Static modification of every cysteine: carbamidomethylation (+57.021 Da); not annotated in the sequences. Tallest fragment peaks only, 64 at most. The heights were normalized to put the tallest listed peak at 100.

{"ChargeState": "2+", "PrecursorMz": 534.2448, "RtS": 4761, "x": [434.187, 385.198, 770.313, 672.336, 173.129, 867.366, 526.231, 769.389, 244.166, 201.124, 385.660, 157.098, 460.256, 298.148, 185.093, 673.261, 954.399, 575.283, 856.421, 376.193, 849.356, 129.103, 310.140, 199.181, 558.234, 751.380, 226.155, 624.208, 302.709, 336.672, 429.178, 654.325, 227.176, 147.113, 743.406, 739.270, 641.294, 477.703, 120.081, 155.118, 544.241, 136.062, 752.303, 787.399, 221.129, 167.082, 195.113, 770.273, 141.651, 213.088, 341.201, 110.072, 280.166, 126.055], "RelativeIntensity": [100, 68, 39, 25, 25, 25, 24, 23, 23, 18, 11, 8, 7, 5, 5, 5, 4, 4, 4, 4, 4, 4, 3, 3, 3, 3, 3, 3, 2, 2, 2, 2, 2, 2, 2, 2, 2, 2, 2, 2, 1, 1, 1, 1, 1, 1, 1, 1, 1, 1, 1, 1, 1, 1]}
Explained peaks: 147.113 is y1 +K, 244.166 is y2 +P, 558.234 is y4 +FS[Phospho], 673.261 is y5 +D, 770.313 is y6 +P, 385.660 is y6++, 867.366 is y7 +P, 434.187 is y7++, 954.399 is y8 +S, 477.703 is y8++, 201.124 is b2 +IS, 129.103 is y1-H2O, 226.155 is y2-H2O, 460.256 is y4-H3PO4, 575.283 is y5-H3PO4, 672.336 is y6-H3PO4, 752.303 is y6-H2O, 336.672 is y6-H3PO4++, 769.389 is y7-H3PO4, 849.356 is y7-H2O, 385.198 is y7-H3PO4++, 856.421 is y8-H3PO4, 280.166 is b3-H2O, 173.129 is a2, 157.098 is int SP-CO, 167.082 is int SP-H2O, 185.093 is int SP, 195.113 is int PP, 213.088 is int PD, 310.140 is int PPD, 624.208 is int PPDFS[Phospho], 120.081 is immonium F
Candidate: ISPPDFS[Phospho]PK (0.99)
Mods: phosphorylation on S7; Calculated monoisotopic mass: 1066.4736 Da; Mass error: +1.3 ppm; Bond coverage: 7 of 8; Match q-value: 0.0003; Protein: Microtubule-associated protein 1B (MAP1B, P46821); Neutral mass: 1066.475 Da; Peptide ends: one end was not made by the enzyme

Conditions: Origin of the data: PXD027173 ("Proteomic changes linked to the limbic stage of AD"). The specimen is from Homo sapiens. Recorded for this sample: material: brain tissue, hippocampal formation; clinical group: Alzheimer's disease (Braak stage III-IV); extract: Fe(III)-IMAC phosphopeptide enrichment. Peptides were produced with trypsin as the protease. Mass spectrometer Q Exactive HF, fragmentation HCD.